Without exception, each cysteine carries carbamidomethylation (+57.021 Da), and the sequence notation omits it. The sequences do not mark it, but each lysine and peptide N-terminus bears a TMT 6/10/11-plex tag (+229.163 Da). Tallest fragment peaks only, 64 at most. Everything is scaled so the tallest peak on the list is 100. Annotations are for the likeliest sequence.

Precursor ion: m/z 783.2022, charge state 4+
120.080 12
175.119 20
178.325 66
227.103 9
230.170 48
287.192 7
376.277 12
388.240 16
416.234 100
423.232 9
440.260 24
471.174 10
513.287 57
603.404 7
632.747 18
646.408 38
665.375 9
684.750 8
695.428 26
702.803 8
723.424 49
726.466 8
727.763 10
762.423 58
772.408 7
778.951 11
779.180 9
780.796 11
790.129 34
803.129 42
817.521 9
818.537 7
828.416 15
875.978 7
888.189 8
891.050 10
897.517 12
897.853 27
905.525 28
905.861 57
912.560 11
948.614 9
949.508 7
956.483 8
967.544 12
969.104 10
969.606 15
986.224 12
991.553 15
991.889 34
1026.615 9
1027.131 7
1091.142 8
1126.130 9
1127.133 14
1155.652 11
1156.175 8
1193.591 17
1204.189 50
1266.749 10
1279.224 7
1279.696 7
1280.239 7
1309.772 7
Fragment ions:
175.119,y1
440.260,y4
665.375,y6
762.423,y7
1266.749,y9
912.560,y12++
969.104,y13++
646.408,y13+++
1026.615,y14++
684.750,y14+++
1091.142,y15++
727.763,y15+++
1204.189,y17++
803.129,y17+++
905.525,y20+++
287.192,b1
416.234,b2
513.287,b3
723.424,b5
1193.591,b9
875.978,b12++
790.129,b15+++
897.517,b18+++
423.232,y4-NH3
388.240,a2
695.428,a5
778.951,parent-NH3++++
227.103,int(EP)
471.174,int(PEED)
120.080,imm F
230.170,whole tag
897.853,b18+++ 13C
905.861,y20+++ 13C
969.606,y13++ 13C
Proposed peptide: GEPPLPEEDLSKLFKPPQPPAR
Confidence in the match: high
Theoretical neutral mass: 3128.7843 Da | Precursor error: -1.5 ppm | Explained intensity: 70% | Bond coverage: 14 of 21 | From protein: Eukaryotic translation initiation factor 3 subunit H (EIF3H, O15372) | Observed mass: 3128.780 Da

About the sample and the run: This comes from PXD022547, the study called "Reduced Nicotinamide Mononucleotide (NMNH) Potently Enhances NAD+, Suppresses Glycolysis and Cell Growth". The sample was sourced from Homo sapiens. Digestion: trypsin. Acquired on Orbitrap Fusion Lumos with HCD.